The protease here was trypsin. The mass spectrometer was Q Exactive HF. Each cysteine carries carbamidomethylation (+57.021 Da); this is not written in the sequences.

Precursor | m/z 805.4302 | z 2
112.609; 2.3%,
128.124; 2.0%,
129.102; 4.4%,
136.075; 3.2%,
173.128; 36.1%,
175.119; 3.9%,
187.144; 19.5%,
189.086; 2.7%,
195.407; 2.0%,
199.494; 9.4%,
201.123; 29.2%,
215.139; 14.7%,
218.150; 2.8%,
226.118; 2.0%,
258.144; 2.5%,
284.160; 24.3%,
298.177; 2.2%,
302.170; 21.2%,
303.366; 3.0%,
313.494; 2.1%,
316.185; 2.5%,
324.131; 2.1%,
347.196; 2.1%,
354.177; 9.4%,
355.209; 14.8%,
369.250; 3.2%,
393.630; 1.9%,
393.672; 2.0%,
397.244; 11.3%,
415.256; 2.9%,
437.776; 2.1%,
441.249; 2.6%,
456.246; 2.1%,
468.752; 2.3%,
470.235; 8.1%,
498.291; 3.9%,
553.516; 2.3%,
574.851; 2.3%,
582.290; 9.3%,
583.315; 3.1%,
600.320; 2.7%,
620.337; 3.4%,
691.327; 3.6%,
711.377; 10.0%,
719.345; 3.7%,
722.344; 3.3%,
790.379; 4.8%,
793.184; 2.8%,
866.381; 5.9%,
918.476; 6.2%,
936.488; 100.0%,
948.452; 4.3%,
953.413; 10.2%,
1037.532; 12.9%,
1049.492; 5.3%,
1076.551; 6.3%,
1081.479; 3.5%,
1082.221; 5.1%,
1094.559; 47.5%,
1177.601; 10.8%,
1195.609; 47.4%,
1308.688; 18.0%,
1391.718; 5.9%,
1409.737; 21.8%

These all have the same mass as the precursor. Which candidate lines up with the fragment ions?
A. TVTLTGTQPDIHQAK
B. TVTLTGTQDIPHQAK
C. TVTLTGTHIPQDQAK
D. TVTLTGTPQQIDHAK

Answer D: TVTLTGTPQQIDHAK. Counting the matched b and y ions gives 12 for A, 11 for B, 11 for C and 15 for D.

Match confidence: secure
Annotated peaks: 129.10 = y(1)-H2O; 173.13 = a(2); 187.14 = int(TL-CO); 201.12 = b(2); 215.14 = int(TL); 218.15 = y(2); 226.12 = int(PQ); 284.16 = b(3)-H2O; 298.18 = int(TLT-H2O); 302.17 = b(3); 316.19 = int(TLT); 324.13 = int(DHA); 354.18 = int(PQQ); 355.21 = y(3); 397.24 = b(4)-H2O; 415.26 = b(4); 468.75 = y(8) 2+; 470.24 = y(4); 498.29 = b(5)-H2O; 582.29 = int(PQQID); 583.32 = y(5); 711.38 = y(6); 719.35 = int(PQQIDH); 918.48 = y(8)-H2O; 936.49 = y(8); 1037.53 = y(9); 1076.55 = y(10)-H2O; 1094.56 = y(10); 1177.60 = y(11)-H2O; 1195.61 = y(11); 1308.69 = y(12); 1391.72 = y(13)-H2O; 1409.74 = y(13)